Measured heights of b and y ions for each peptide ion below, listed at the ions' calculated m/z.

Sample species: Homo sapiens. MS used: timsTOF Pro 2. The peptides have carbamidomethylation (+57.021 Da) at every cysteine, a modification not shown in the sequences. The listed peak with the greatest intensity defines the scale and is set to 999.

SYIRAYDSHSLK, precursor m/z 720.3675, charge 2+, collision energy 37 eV
347.229 880 y3
520.288 263 b4
571.320 500 y5
591.325 296 b5
754.388 473 b6
849.410 493 y7
869.415 999 b7
956.447 394 b8
1093.506 342 b9
1180.538 440 b10

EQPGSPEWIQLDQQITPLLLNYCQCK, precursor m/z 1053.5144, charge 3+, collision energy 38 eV
258.108 199 b2
355.161 609 b3
493.215 999 y7^2
499.215 695 b5
595.233 734 y4
654.826 655 y10^2
758.296 681 y5
872.339 66 y6
911.389 397 b8
985.423 377 y7
1068.035 463 y17^2
1098.507 351 y8
1308.644 430 y10
1330.664 496 y21^2
1402.691 450 y23^2
1409.692 443 y11
1451.217 648 y24^2

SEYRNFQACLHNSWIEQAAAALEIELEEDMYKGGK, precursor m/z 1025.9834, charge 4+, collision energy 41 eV
204.134 655 y2
261.156 483 y3
342.181 179 y6^2
389.251 284 y4
528.737 999 y9^2
683.354 218 y6
706.342 886 y12^2
798.381 318 y7
933.961 298 y17^2
953.936 437 b15^2
1098.031 661 y20^2
1156.484 430 b9
1189.043 185 b20^2
1224.561 529 b21^2
1247.612 602 y22^2
1269.568 60 b10
1281.103 503 b22^2
1298.593 562 y11

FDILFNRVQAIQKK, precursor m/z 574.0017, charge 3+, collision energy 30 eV
263.103 191 b2
275.208 197 y2
294.197 371 y5^2
376.187 131 b3
403.266 47 y3
453.745 222 b7^2
489.271 164 b4
542.833 425 y9^2
567.309 80 b9^2
587.388 209 y5
616.367 502 y10^2
672.909 999 y11^2
715.446 187 y6
729.451 437 y12^2
786.965 371 y13^2
787.446 519 b13^2
970.616 53 y8
1005.552 96 b8
1133.610 105 b9
1231.727 74 y10
1445.790 18 b12

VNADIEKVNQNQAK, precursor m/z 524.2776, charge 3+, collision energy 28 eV
460.251 595 y4
529.783 999 y9^2
586.325 609 y10^2
588.310 363 y5
613.312 910 b11^2
643.839 910 y11^2
679.357 821 y12^2
702.353 520 y6
736.379 897 y13^2
801.421 513 y7
929.516 370 y8
1058.559 527 y9